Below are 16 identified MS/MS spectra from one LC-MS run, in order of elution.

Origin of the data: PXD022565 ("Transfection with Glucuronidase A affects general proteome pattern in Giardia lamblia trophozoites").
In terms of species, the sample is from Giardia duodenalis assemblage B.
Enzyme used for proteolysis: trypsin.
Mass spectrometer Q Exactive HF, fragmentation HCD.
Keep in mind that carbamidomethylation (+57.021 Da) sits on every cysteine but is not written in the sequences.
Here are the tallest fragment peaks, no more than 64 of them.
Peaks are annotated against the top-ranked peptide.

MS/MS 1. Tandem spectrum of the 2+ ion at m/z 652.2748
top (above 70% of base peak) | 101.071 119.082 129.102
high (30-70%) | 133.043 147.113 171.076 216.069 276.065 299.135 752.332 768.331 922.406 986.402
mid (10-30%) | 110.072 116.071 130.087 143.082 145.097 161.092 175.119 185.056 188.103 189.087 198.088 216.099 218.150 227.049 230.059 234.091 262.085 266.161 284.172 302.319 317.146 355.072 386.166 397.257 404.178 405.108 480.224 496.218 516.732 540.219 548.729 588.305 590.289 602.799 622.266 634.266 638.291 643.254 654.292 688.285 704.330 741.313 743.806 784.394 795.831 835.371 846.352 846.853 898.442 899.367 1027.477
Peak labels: 101.071: Q immonium, 161.092: a2, 171.076: b2-H2O, 175.119: y1, 189.087: b2, 299.135: b3-H2O, 317.146: b3, 386.166: b4-H2O, 404.178: b4, 480.224: y4, 548.729: y10-H2O^2, 638.291: y6, 643.254: precursor-NH3^2, 752.332: y7, 835.371: y8-CH4SO, 899.367: y8, 922.406: y9-CH4SO, 986.402: y9
Interpretation: STQSM(ox)NGTSSMR picked at isotope +1
Assignment confidence: high
Modified residues: oxidation on M5
Residues the ladder does not order: S1-T2, G7-T8, S9-M11

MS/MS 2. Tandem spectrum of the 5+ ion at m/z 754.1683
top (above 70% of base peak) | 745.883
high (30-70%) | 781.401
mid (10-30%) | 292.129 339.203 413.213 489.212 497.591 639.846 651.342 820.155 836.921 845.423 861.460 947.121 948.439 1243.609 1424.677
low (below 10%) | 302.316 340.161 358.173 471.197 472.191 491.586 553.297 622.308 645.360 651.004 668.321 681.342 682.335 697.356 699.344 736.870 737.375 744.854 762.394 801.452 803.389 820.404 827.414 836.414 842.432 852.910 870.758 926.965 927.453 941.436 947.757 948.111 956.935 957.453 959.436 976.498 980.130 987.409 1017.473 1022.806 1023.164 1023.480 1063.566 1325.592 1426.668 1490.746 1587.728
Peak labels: 292.129: int. YQ, 339.203: int. PLQ, 340.161: b4-H2O, 358.173: b4, 471.197: b5-H2O, 472.191: b5-NH3, 489.212: b5, 497.591: y13^3, 553.297: int. PLQVD, 639.846: y11^2, 645.360: y6, 651.342: y17^3, 668.321: int. PLQVDD, 681.342: b7-H2O, 682.335: b7-NH3, 697.356: y12^2, 699.344: b7, 736.870: y13-H2O^2, 737.375: y13-NH3^2, 745.883: y13^2, 781.401: y14^2, 801.452: y7, 827.414: b8, 836.414: y15-H2O^2, 836.921: y15-NH3^2, 845.423: y15^2, 926.965: y16^2, 947.121: y25^3, 948.439: b18-NH3^2, 956.935: b18^2, 976.498: y17^2, 980.130: y26^3, 1022.806: y27^3, 1023.480: b10-H2O, 1490.746: y13
Interpretation: AASQMPLQVDDAMRPDSVYQAPDSQYVRPGKDTK picked at isotope +2
Assignment confidence: high
Modified residues: none
Residues the ladder does not order: A1-Q4, P6-L7, D10-S17, S24-V27, P29-K34

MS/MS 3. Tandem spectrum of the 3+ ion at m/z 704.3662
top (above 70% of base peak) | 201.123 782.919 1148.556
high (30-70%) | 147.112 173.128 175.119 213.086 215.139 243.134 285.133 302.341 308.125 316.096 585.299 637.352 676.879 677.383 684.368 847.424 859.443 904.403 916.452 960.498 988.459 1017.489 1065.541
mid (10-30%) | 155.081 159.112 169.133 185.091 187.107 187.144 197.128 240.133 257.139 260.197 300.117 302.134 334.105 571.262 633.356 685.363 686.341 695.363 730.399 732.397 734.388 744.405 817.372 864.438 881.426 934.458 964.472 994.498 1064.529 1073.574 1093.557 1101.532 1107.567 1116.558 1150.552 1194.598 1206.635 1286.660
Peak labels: 175.119: y1, 257.139: a2, 285.133: b2, 571.262: b5, 684.368: y13-H2O^2, 744.405: b15^2, 817.372: y7, 881.426: b9, 904.403: y8, 916.452: b18-NH3^2, 994.498: b10, 1017.489: y9, 1093.557: b11, 1116.558: y10, 1206.635: b12, 1286.660: y12
Interpretation: HFASQPGVGLVISGHMMVSR picked at isotope +1
Assignment confidence: very high
Modified residues: none
Residues the ladder does not order: H1-F2, A3-Q5, P6-V8, G14-H15, M16-S19

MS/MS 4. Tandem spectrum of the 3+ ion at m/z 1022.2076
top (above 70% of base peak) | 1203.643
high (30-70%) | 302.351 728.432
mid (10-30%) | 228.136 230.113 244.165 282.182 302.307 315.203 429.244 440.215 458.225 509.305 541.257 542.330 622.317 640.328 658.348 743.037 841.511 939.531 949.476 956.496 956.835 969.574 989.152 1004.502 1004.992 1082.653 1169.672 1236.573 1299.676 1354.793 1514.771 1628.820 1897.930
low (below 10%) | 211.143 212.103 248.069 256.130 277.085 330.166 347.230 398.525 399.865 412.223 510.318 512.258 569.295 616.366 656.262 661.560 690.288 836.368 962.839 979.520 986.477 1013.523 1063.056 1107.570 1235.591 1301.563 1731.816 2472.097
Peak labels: 212.103: b3-H2O, 230.113: b3, 282.182: int. PLA, 330.166: int. TLD, 347.230: y3, 412.223: int. VQPS, 440.215: b5-H2O, 458.225: b5, 541.257: b6-H2O, 640.328: b7-H2O, 658.348: b7, 939.531: b10, 949.476: y17^2, 1004.502: y18-H2O^2, 1004.992: y18-NH3^2, 1013.523: y18^2, 1063.056: y19^2, 1203.643: y22^2, 1299.676: y11, 1897.930: y17
Interpretation: AGTLDTVPLAVQPSPTTDQRPQDQSLSIK picked at isotope +1
Assignment confidence: high
Modified residues: none
Residues the ladder does not order: A1-T3, L4-D5, T6-V7, P8-A10, P13-D18, Q19-L26, S27-K29

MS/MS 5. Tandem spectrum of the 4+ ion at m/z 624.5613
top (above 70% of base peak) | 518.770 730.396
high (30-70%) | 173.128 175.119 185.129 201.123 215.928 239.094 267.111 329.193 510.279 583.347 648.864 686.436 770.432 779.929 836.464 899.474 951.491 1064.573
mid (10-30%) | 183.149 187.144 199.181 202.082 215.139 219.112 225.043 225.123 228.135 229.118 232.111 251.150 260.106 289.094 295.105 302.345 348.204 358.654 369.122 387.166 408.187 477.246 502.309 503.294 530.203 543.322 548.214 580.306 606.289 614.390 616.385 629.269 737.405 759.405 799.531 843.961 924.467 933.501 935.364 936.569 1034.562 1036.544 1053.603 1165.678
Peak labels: 228.135: int. GAV, 232.111: a2, 260.106: b2, 289.094: int. CGA, 502.309: y4, 530.203: b5-H2O, 548.214: b5, 583.347: y11^2, 629.269: b6-H2O, 648.864: y12^2, 686.436: y6, 730.396: y13^2, 779.929: y14^2, 843.961: y16^2, 935.364: b9, 936.569: y8, 1165.678: y11
Interpretation: CVNSSVCGAVYMSAAHIALAQRK picked at isotope +2
Assignment confidence: high
Modified residues: only the fixed ones
Residues the ladder does not order: C1-V2, N3-S5, V6-C7, G8-A9, S13-A15, H16-I17, A18-L19, A20-K23

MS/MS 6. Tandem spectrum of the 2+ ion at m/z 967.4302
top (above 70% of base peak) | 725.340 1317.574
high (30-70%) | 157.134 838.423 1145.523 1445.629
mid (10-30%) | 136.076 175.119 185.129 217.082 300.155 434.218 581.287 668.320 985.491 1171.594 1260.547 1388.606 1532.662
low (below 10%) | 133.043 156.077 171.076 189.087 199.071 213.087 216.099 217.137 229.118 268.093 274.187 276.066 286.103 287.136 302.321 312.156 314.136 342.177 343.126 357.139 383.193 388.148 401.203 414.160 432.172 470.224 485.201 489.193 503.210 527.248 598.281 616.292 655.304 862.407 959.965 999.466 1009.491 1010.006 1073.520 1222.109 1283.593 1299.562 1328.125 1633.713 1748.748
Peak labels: 133.043: C(cam) immonium, 157.134: a2, 171.076: int. TS-H2O, 175.119: y1, 185.129: b2, 189.087: int. TS, 199.071: int. DT-H2O, 216.099: int. SGA, 217.082: int. DT, 229.118: int. ID, 274.187: y2, 276.066: int. DC, 300.155: b3, 383.193: b4-H2O, 401.203: b4, 434.218: y3, 470.224: b5-H2O, 527.248: b6-H2O, 581.287: y4, 598.281: b7-H2O, 616.292: b7, 655.304: b8-H2O, 668.320: y5, 725.340: y6, 838.423: y7, 985.491: y8, 1145.523: y9, 1260.547: y10, 1299.562: y11-H2O, 1317.574: y11, 1388.606: y12, 1445.629: y13, 1532.662: y14, 1633.713: y15, 1748.748: y16
Interpretation: AIDTSGAGDCFIGSFCVR picked at isotope +1
Assignment confidence: very high
Modified residues: only the fixed ones
From protein: Ribokinase (QR46_1820, A0A132NVV6)
Residues the ladder does not order: A1-I2

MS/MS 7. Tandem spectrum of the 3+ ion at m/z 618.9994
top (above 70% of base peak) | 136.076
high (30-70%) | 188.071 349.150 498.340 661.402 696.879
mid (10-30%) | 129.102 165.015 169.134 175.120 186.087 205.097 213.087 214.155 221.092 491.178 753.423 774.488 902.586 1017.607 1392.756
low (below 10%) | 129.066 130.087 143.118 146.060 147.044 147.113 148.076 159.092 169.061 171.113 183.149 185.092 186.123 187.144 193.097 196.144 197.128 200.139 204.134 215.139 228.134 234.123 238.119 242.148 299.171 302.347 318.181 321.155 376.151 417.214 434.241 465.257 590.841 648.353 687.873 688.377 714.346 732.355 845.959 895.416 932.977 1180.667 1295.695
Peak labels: 136.076: Y immonium, 175.120: y1, 185.092: int. PD-CO, 186.087: int. GQ, 193.097: a2, 213.087: int. PD, 214.155: int. QI-CO, 221.092: b2, 242.148: int. QI, 299.171: int. GQI, 321.155: a3, 349.150: b3, 376.151: int. PDY, 491.178: int. PDYD, 498.340: y4, 590.841: y9^2, 648.353: y10^2, 661.402: y5, 687.873: y11-H2O^2, 688.377: y11-H2O^2 iso1, 696.879: y11^2, 732.355: int. PDYDKL, 753.423: y12^2, 774.488: y6, 845.959: y14^2, 902.586: y7, 1017.607: y8, 1180.667: y9, 1295.695: y10, 1392.756: y11
Interpretation: YGQIPDYDKLYPLLR picked at isotope +1
Assignment confidence: very high
Modified residues: none
From protein: Dynein heavy chain (QR46_2868, A0A132NSU9)
Residues the ladder does not order: P12-L14

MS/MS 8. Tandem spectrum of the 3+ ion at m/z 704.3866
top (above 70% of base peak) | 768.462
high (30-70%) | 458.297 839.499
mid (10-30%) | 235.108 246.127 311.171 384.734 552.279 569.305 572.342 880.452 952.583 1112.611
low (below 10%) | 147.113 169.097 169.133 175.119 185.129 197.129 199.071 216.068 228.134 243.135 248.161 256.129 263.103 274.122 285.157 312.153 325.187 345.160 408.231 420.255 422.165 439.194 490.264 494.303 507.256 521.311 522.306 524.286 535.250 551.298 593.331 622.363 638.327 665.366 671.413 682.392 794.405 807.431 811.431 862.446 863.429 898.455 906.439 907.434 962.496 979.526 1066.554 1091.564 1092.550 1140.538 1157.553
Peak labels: 147.113: y1, 169.097: int. AP, 169.133: int. PV-CO, 185.129: int. IA, 197.129: int. PV, 228.134: b2, 243.135: int. IE, 246.127: int. CI-CO, 248.161: y2, 274.122: int. CI, 285.157: b3, 311.171: int. PVN, 325.187: int. NPL, 345.160: int. CIA, 384.734: y7^2, 420.255: y8^2, 458.297: y4, 521.311: int. PVNPL, 551.298: b6-H2O, 552.279: b6-NH3, 569.305: b6, 572.342: y5, 665.366: b7-NH3, 671.413: y6, 682.392: b7, 768.462: y7, 794.405: b8-NH3, 811.431: b8, 839.499: y8, 880.452: b9-H2O, 898.455: b9, 952.583: y9, 979.526: b10-H2O, 1112.611: y10, 1140.538: b11-NH3, 1157.553: b11
Interpretation: INGQGVIESVCIAPVNPLTK picked at isotope +2
Assignment confidence: very high
Modified residues: only the fixed ones
Residues the ladder does not order: I1-N2, Q4-V6, P17-L18

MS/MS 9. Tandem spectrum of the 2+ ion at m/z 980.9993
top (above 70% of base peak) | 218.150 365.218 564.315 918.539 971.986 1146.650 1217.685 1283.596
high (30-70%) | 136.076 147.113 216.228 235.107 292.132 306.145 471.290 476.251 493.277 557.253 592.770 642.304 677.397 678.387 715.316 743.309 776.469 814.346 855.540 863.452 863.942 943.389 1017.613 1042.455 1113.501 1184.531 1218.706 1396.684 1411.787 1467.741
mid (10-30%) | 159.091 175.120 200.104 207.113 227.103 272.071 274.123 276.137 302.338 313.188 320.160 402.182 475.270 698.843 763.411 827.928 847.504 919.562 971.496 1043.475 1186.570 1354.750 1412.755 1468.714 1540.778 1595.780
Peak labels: 136.076: Y immonium, 147.113: y1, 200.104: int. AQ, 207.113: a2, 218.150: y2, 235.107: b2, 306.145: b3, 313.188: int. LAQ, 365.218: y3, 476.251: y4-NH3, 493.277: y4, 557.253: b11^2, 564.315: y5, 592.770: b12^2, 642.304: b13^2, 677.397: y6, 698.843: b14^2, 715.316: a7, 743.309: b7, 763.411: y15^2, 776.469: y7, 814.346: b8, 827.928: y16^2, 847.504: y8, 863.452: y17^2, 918.539: y9, 943.389: b9, 971.496: precursor-H2O^2, 971.986: precursor-NH3^2, 1017.613: y10, 1042.455: b10, 1113.501: b11, 1146.650: y11, 1184.531: b12, 1217.685: y12, 1283.596: b13, 1354.750: y13, 1396.684: b14, 1595.780: b16
Interpretation: YAAENGHAEVAAVLAQFAK picked at isotope +1
Assignment confidence: very high
Modified residues: none
From protein: Protein 21.1 (QR46_3980, A0A132NQP7)
Residues the ladder does not order: Y1-A2, N5-G6

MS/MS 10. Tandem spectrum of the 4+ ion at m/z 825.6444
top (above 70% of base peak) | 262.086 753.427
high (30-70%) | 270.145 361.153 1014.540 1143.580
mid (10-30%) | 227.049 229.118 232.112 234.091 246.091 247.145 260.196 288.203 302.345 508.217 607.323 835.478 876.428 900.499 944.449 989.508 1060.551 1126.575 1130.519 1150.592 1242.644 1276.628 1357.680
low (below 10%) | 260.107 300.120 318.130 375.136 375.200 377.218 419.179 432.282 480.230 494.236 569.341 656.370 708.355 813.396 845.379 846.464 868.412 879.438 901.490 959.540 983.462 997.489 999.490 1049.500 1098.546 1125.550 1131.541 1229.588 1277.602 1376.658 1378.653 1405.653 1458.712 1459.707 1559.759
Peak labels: 229.118: int. VE, 232.112: int. CV-CO, 234.091: a2, 247.145: int. VF, 260.107: int. CV, 260.196: y2, 262.086: b2, 300.120: int. TTD-H2O, 318.130: int. TTD, 361.153: b3, 377.218: y7^2, 419.179: int. TTTD, 432.282: y4, 480.230: a4, 494.236: int. PSHTA, 508.217: b4, 569.341: y5, 607.323: int. PSHTAI, 656.370: y6, 753.427: y7, 900.499: y8, 1014.540: y9, 1125.550: y10-H2O, 1126.575: y10-NH3, 1143.580: y10, 1242.644: y11, 1357.680: y12, 1458.712: y13, 1459.707: y13 iso1, 1559.759: y14
Interpretation: TCVFVGIEHTSQMFTTTDVENFPSHTAIK picked at isotope +2
Assignment confidence: high
Modified residues: only the fixed ones
From protein: Thioredoxin reductase (QR46_0434, A0A132NZT6)
Residues the ladder does not order: T1-C2, V5-T15, T26-A27, I28-K29

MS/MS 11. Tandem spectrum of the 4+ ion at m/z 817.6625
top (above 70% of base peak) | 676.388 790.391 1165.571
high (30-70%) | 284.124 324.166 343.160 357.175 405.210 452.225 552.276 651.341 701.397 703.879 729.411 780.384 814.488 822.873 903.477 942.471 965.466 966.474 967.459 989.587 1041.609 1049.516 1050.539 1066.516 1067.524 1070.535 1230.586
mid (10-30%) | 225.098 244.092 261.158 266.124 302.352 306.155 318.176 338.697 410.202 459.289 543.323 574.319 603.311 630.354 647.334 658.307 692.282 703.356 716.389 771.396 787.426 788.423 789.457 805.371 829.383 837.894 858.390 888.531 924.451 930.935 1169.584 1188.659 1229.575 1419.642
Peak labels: 306.155: b3-H2O, 324.166: b3, 357.175: int. DQL, 452.225: b4, 459.289: y4, 574.319: y5, 647.334: y11^2, 703.356: y6, 703.879: y12^2, 771.396: b13-H2O^2, 780.384: b13^2, 790.391: y7, 829.383: b7, 837.894: b14^2, 903.477: y8, 924.451: b8-H2O, 930.935: b16^2, 942.471: b8, 967.459: y17-NH3^2, 1049.516: y18^2, 1050.539: y9, 1070.535: b9, 1165.571: y10, 1169.584: b10, 1230.586: b21-NH3^2
Interpretation: VSHQFETIQVFKDDADIKDFLSEDQLAK picked at isotope +1
Assignment confidence: very high
Modified residues: none
Residues the ladder does not order: V1-H3, F5-T7, F11-D13, A15-D16, Q25-K28

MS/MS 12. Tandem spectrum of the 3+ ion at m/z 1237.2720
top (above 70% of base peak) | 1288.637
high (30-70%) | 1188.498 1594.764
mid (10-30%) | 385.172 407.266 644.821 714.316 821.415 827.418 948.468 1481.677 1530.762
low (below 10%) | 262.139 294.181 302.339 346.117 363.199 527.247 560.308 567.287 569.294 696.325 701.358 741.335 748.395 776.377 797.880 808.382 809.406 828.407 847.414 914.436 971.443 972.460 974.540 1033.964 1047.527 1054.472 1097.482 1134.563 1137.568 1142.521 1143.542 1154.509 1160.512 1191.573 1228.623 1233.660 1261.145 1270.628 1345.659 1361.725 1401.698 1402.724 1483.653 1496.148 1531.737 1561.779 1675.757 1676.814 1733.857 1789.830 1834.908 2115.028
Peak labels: 262.139: y2, 294.181: int. PPV, 385.172: int. PTAD, 407.266: int. PPVL, 560.308: y5, 644.821: y13^2, 701.358: y14^2, 741.335: b13^2, 776.377: y7, 797.880: b14^2, 808.382: b7, 847.414: y8, 914.436: y18-H2O^2, 948.468: y9, 971.443: b8, 1047.527: y10, 1134.563: y11, 1188.498: b10, 1191.573: y12, 1261.145: y25^2, 1270.628: y13-H2O, 1288.637: y13, 1401.698: y14, 1481.677: b13, 1530.762: y15, 1594.764: b14, 1789.830: y34-NH3^2, 2115.028: y21
Interpretation: LADEIEHYGCPPVLPTADSLELPGSVTASENAIDK picked at isotope +1
Assignment confidence: high
Modified residues: only the fixed ones
Residues the ladder does not order: L1-H7, G9-C10, P11-V13, P15-L20, S29-E30, N31-I33, D34-K35

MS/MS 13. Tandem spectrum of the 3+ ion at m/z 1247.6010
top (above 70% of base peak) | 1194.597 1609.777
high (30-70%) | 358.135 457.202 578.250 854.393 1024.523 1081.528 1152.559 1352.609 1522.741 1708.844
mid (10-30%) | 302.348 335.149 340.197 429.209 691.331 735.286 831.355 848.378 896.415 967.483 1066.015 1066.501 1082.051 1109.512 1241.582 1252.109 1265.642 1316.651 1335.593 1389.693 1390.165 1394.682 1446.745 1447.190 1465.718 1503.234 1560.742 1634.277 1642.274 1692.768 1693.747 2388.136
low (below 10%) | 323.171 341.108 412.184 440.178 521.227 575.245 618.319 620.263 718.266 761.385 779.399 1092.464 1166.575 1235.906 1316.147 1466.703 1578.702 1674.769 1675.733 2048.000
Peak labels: 335.149: y2, 340.197: int. PNK, 341.108: b3-NH3, 358.135: b3, 429.209: a4, 440.178: b4-NH3, 457.202: b4, 521.227: y3, 578.250: y4, 620.263: b5, 691.331: y5, 718.266: b6-NH3, 735.286: b6, 831.355: b7-NH3, 848.378: b7, 854.393: y6, 967.483: y7, 1024.523: y18^2, 1066.015: b18^2, 1081.528: y8, 1092.464: b9-NH3, 1109.512: b19^2, 1152.559: y9, 1194.597: y21^2, 1241.582: precursor-NH3^3, 1252.109: y22^2, 1265.642: y10, 1316.147: y23^2, 1316.651: y23^2 iso1, 1335.593: b11-NH3, 1352.609: b11, 1389.693: y24^2, 1394.682: y11, 1465.718: y12, 1503.234: y26^2, 1522.741: y13, 1560.742: y27^2, 1578.702: b13, 1609.777: y14, 1642.274: y28^2, 1675.733: b14-NH3, 1692.768: b14, 1708.844: y15, 2048.000: y18, 2388.136: y21
Interpretation: NENVYDLNFKDPENPNKVSGAELANIYLGWCR picked at isotope +1
Assignment confidence: very high
Modified residues: only the fixed ones
Residues the ladder does not order: N1-N3, P12-E13, P15-K17, C31-R32

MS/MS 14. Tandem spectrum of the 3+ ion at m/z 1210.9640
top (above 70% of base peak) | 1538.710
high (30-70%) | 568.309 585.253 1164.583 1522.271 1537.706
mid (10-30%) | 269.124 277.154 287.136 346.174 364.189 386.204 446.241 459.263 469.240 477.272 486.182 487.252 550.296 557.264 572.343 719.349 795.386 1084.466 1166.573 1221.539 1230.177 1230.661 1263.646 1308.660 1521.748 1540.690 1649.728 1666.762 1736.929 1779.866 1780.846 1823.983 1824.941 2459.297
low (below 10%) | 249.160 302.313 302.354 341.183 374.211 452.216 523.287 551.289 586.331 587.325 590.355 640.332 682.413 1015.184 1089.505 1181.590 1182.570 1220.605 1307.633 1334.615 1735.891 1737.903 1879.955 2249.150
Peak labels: 269.124: int. GTQ-H2O, 287.136: int. GTQ, 341.183: b4-H2O, 386.204: int. VGTQ, 446.241: y4, 459.263: int. YVVP, 469.240: b5-H2O, 486.182: int. PPCM, 487.252: b5, 568.309: b6-H2O, 572.343: int. PIYVV, 585.253: int. PPCMV, 719.349: int. PEHQVQ, 1164.583: y10, 1263.646: y11, 1522.271: y27^2, 1735.891: y15, 2249.150: y20, 2459.297: y22
Interpretation: TVGTQVPPCMVPLPN(deam)TISPIYVVPEHQVQPMAK picked at isotope +2
Assignment confidence: high
Modified residues: deamidation on N15
Residues the ladder does not order: T1-Q5, P7-V11, P12-L13, P14-S18, P19-V22, P24-Q29, P30-K33

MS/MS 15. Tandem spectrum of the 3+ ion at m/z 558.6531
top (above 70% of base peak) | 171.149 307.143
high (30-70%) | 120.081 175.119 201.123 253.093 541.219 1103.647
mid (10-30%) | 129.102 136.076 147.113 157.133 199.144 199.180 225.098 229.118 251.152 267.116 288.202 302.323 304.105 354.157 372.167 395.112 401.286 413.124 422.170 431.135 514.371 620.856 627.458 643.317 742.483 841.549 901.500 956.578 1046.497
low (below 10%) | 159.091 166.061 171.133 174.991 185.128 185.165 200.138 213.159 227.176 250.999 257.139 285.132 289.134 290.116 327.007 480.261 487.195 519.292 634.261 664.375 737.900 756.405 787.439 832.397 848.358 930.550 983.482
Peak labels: 120.081: F immonium, 171.149: a2, 175.119: y1, 199.144: b2, 288.202: y2, 354.157: int. FSH-H2O, 372.167: int. FSH, 401.286: y3, 487.195: int. SHFD, 514.371: y4, 620.856: y10^2, 627.458: y5, 664.375: y11^2, 737.900: y12^2, 742.483: y6, 787.439: y13^2, 832.397: b7, 841.549: y7, 956.578: y8, 1046.497: b9, 1103.647: y9
Interpretation: VVFSHFDVDLLLIR picked at isotope +1
Assignment confidence: very high
Modified residues: none
From protein: Uncharacterized protein (QR46_2225, A0A132NUN5)
Residues the ladder does not order: none

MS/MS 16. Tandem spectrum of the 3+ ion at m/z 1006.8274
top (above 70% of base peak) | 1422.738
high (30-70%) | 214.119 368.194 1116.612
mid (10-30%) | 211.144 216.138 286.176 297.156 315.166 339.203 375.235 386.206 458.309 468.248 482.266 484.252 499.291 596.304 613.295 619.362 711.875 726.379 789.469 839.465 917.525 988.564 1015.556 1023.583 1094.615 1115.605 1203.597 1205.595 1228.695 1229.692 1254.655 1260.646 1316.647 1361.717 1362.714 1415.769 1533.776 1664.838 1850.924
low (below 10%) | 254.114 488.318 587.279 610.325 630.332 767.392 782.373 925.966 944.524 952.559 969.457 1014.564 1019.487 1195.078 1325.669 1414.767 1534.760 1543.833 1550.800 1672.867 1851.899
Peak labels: 214.119: b2, 286.176: int. TAL, 297.156: b3-H2O, 315.166: b3, 368.194: b4-H2O, 386.206: b4, 482.266: b5-NH3, 484.252: y4, 499.291: b5, 613.295: y5, 630.332: b6, 711.875: y13^2, 726.379: y6, 767.392: y14-NH3^2, 839.465: y7, 925.966: y16^2, 952.559: y8, 1023.583: y9, 1094.615: y10, 1254.655: y11, 1316.647: y22^2, 1422.738: y13, 1533.776: y14-NH3, 1550.800: y14, 1664.838: y15, 1850.924: y16
Interpretation: NVTALMYTSWWNQPACAALLIEHEAK picked at isotope +1
Assignment confidence: very high
Modified residues: only the fixed ones
Residues the ladder does not order: N1-V2, Y7-W10, P14-A15, H23-K26